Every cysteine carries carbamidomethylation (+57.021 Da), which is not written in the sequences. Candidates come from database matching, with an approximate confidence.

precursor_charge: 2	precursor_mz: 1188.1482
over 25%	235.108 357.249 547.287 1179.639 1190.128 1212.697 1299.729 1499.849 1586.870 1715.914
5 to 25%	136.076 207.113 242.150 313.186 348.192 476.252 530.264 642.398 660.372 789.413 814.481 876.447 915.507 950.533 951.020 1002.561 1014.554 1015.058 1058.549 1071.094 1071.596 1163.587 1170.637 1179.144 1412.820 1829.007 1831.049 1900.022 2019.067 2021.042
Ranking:
#1 AYLQALESSLSPLSTTAREPLK	high, 99%
PTMs: none; Theoretical neutral mass: 2374.2744 Da; Precursor mass error: +3.1 ppm; Bonds covered: 15 of 21; Species: Homo sapiens
Matched peaks: 357.249 = y3 +PLK | 642.398 = y5 +RE | 814.481 = y7 +TA | 1002.561 = y9 +ST | 1212.697 = y11 +PL | 1299.729 = y12 +S | 1412.820 = y13 +L | 1499.849 = y14 +S | 1586.870 = y15 +S | 1715.914 = y16 +E | 1829.007 = y17 +L | 1900.022 = y18 +A | 950.533 = y18(2+) | 1014.554 = y19(2+) +Q | 1071.094 = y20(2+) +L | 235.108 = b2 +AY | 348.192 = b3 +L | 476.252 = b4 +Q | 547.287 = b5 +A | 660.372 = b6 +L | 789.413 = b7 +E | 876.447 = b8 +S | 1163.587 = b11 +SLS | 1058.549 = b20(2+) | 530.264 = b5-17 | 207.113 = a2 | 1179.144 = precursor-18(2+) | 1179.639 = precursor-17(2+) | 242.150 = internal LQ | 313.186 = internal LQA | 136.076 = immonium Y | 1015.058 = y19(2+)+i | 1071.596 = y20(2+)+i

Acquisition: Taxonomy: Homo sapiens. Protein digestion was performed with trypsin. Dissociation method: HCD.